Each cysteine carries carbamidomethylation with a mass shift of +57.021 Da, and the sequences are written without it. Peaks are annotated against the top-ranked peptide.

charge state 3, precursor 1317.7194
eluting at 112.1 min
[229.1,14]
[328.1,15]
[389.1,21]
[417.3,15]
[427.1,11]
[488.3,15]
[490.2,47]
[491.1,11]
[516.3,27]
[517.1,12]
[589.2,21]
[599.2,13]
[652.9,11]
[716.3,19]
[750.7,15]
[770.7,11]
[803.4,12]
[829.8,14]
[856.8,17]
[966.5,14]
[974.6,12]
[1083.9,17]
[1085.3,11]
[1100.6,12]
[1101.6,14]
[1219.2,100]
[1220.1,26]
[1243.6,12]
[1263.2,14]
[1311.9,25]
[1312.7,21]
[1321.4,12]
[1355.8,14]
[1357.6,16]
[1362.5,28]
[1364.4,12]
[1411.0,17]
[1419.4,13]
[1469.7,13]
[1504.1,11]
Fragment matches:
m/z 490.2: y4
m/z 589.2: y5 +V
m/z 803.4: y7 +DV
m/z 1243.6: y11
m/z 1469.7: y13 +LL
m/z 1219.2: y23^2+
m/z 1362.5: y25^2+ +TW
m/z 1419.4: y26^2+ +L
m/z 229.1: b2 +VE
m/z 328.1: b3 +V
m/z 716.3: b7
m/z 491.1: y4 M+1
Top candidate: VEVAPGYVVTVLTWPGTNPTLSSILLN(+0.98)SHTDVVPVFK [0.65]; or VEVAPGYVVTVLTWPGTN(+0.98)PTLSSILLNSHTDVVPVFK [0.10]
Same sequence; the site is what is uncertain.
Precursor neutral mass: 3950.136 Da

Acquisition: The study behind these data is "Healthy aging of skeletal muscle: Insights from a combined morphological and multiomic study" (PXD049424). Organism: Homo sapiens. Experimental condition: material: skeletal muscle biopsy; clinical group: healthy (no neuromuscular disorder); extract: whole tissue protein lysate, tryptic digest. Digestion protease: trypsin. Run on Orbitrap Fusion Lumos, fragmented with HCD. Low-resolution MS/MS; allow 0.5 m/z on fragment masses.